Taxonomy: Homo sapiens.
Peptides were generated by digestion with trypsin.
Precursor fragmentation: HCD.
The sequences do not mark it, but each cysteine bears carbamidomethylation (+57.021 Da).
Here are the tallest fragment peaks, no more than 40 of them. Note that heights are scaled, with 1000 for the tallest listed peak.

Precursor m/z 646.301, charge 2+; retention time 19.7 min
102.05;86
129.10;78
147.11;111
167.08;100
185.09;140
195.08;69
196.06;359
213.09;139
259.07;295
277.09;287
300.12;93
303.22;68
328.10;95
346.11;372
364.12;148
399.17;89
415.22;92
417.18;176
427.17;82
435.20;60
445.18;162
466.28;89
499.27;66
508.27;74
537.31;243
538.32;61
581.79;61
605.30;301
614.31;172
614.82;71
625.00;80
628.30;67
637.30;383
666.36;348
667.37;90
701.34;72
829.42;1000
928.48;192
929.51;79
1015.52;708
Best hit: EM[Oxidation]SVYEAYRK
Match confidence: 99%
Calculated monoisotopic mass: 1290.5914 Da
Share of listed intensity explained: 72%
Source protein: Plectin (PLEC, Q15149)
Position in protein: 4288-4297
Order taken from the database: E1-M2
Fragment matches: a1 = 102.05, y1-H2O = 129.10, y1 = 147.11, b2-CH4SO = 213.09, b2-H2O = 259.07, b2 = 277.09, b3-CH4SO = 300.12, y2 = 303.22, b3-H2O = 346.11, b3 = 364.12, y6^2 = 415.22, b4-H2O = 445.18, y3 = 466.28, y8-H2O^2 = 499.27, y8^2 = 508.27, y4 = 537.31, p-CH4SO^2 = 614.31, p-H2O^2 = 637.30, y5 = 666.36, y6 = 829.42, y7 = 928.48, y8 = 1015.52